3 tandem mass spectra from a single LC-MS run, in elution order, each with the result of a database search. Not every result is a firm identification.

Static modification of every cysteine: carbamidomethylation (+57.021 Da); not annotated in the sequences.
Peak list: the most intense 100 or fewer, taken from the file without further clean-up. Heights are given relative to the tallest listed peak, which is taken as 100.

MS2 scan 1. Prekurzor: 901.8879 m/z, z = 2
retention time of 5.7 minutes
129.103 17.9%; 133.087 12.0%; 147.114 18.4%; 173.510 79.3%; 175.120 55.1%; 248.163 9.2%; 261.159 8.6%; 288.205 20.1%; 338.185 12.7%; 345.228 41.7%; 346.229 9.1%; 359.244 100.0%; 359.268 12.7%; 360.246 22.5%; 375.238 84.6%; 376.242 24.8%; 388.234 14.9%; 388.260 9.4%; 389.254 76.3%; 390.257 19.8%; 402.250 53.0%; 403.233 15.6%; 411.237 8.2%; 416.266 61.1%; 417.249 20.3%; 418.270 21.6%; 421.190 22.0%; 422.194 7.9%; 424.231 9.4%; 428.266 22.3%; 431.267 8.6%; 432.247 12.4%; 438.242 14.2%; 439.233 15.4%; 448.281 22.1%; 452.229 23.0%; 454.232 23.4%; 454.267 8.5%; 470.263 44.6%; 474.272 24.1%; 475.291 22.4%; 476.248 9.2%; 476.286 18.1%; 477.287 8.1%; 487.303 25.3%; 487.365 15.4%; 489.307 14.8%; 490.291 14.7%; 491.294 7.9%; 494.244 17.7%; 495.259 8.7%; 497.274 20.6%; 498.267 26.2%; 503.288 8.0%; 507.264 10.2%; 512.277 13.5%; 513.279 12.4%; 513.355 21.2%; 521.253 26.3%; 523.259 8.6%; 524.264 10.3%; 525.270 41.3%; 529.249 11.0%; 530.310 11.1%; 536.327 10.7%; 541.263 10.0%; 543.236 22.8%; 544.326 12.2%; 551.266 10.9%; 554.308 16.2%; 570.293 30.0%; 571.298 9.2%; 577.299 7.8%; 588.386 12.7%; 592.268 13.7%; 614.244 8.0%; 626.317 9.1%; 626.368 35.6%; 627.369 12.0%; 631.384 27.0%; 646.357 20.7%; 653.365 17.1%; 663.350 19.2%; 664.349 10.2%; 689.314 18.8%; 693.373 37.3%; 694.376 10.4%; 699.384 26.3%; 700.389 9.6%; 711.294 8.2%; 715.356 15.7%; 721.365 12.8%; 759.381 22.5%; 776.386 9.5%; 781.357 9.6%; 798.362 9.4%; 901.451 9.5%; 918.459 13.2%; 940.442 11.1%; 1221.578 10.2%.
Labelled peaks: no assignments
ID: unknown
Neutral mass: 1801.761 Da

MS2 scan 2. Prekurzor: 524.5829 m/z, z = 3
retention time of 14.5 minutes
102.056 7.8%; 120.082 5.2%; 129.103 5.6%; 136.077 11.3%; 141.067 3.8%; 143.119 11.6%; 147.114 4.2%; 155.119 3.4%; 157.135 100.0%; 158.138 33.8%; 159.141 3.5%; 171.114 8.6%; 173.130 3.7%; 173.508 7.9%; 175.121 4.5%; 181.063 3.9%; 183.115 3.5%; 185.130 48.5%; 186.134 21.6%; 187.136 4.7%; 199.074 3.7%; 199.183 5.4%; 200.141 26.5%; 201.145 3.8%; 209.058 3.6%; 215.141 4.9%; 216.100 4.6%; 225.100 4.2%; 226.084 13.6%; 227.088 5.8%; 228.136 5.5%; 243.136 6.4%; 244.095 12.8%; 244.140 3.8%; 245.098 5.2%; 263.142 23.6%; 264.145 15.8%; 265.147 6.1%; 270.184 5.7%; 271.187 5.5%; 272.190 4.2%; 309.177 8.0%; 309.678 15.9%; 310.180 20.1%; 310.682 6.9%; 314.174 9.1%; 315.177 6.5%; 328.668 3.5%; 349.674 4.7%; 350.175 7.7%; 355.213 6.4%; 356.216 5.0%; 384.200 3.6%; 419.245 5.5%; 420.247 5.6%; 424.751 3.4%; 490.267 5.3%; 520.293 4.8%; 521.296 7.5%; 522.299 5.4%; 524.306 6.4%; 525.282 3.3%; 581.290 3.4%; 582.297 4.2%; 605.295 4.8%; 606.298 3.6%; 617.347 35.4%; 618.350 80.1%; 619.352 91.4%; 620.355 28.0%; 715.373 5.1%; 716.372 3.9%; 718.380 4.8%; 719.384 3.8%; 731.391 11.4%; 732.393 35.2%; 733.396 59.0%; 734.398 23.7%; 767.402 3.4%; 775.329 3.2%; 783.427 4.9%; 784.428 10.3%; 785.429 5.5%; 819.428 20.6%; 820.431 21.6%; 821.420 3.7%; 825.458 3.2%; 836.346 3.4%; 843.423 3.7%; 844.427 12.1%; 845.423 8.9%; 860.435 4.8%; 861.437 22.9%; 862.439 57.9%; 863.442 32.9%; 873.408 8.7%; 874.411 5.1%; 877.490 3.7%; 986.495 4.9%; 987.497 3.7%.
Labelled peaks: no assignments
ID: unidentified
Neutral mass: 1570.727 Da

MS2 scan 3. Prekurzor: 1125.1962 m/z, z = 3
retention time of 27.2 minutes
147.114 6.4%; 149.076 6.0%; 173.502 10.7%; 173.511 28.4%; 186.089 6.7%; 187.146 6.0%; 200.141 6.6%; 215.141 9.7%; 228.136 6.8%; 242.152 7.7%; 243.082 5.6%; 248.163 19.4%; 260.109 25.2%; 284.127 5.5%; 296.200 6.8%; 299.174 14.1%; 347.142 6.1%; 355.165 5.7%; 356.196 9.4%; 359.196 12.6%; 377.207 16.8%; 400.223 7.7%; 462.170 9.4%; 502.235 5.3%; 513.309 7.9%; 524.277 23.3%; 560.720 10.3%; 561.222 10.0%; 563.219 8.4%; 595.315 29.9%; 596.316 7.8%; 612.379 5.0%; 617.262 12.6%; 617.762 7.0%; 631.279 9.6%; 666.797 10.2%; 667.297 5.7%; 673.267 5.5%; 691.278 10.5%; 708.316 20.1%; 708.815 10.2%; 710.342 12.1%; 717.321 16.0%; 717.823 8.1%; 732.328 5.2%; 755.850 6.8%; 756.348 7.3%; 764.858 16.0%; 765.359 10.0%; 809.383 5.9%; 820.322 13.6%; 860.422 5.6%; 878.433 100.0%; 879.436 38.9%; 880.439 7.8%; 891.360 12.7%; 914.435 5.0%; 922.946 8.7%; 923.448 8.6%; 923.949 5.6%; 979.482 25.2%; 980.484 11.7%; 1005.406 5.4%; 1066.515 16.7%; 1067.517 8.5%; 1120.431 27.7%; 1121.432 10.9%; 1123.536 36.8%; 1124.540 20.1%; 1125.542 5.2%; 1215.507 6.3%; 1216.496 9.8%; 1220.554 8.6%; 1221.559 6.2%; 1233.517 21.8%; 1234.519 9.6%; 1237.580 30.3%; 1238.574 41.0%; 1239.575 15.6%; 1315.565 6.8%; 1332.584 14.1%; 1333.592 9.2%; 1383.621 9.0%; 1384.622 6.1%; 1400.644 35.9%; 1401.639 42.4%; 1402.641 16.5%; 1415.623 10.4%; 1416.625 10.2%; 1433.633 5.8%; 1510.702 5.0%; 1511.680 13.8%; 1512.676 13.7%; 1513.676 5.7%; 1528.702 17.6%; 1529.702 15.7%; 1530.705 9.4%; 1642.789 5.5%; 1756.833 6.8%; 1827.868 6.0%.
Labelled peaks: no assignments
ID: not identified
Neutral mass: 3372.567 Da

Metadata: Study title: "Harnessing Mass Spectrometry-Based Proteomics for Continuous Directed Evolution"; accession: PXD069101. Organism of origin: Saccharomyces cerevisiae. Yeast OrthoRep populations carrying the Arabidopsis methionine synthases AtMS1 or AtMS2 were continuously evolved under rising selenomethionine in methionine-free medium. Label-free untargeted proteomics compared evolved with unevolved (starter) populations of each enzyme to assess target enzyme abundance and host methionine metabolic adaptation. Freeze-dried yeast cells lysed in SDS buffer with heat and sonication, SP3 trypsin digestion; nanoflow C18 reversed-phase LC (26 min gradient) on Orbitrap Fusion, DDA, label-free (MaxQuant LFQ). Sample details: method: nano C18 LC, Orbitrap Fusion DDA, label-free. Proteolysis was carried out with trypsin. Fragmentation was done with HCD.